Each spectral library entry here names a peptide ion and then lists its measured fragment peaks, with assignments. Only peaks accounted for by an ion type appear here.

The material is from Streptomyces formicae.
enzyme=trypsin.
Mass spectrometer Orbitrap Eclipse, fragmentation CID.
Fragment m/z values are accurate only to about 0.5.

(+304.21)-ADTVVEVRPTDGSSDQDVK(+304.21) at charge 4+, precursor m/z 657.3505
451.29;100 y1
452.23;13 y1+i
550.36;25 y2
587.95;62 b8^2
648.49;9 y3-NH3
665.44;9 y3
687.30;20 b10^2
691.41;7 b4
744.40;8 b11^2
816.36;11 b13^2
859.89;11 b14^2
917.36;9 b15^2
981.47;4 b16^2
1038.94;26 b17^2
Posterior probability: 99%

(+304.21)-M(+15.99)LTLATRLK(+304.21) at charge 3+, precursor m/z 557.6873
451.26;100 y1
551.89;22 p-H2O^3
564.33;66 y2
611.33;52 b8^2
Posterior probability: 99%

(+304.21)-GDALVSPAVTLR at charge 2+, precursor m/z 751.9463
477.25;77 b2
548.33;23 b3
656.40;17 y6
661.35;48 b4
743.22;74 p-H2O^2
760.45;31 b5
842.43;30 y8
847.44;26 b6
955.53;17 y9
1026.61;100 y10
1114.61;18 b9
1328.69;9 b11
Posterior probability: 99%

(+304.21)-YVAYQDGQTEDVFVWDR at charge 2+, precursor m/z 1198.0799
440.28;11 a1
468.24;26 b1
567.31;26 b2
638.39;24 b3
722.37;12 y5
801.47;20 b4
802.46;12 b4+i
821.45;41 y6
929.57;18 b5
936.48;12 y7
1044.50;100 b6
1045.54;65 b6+i
1065.46;14 y8
1166.52;12 y9
1351.59;73 y11
1466.65;19 y12
1574.68;25 b11
1577.69;13 y13-NH3
1578.66;14 y13-NH3+i
Posterior probability: 99%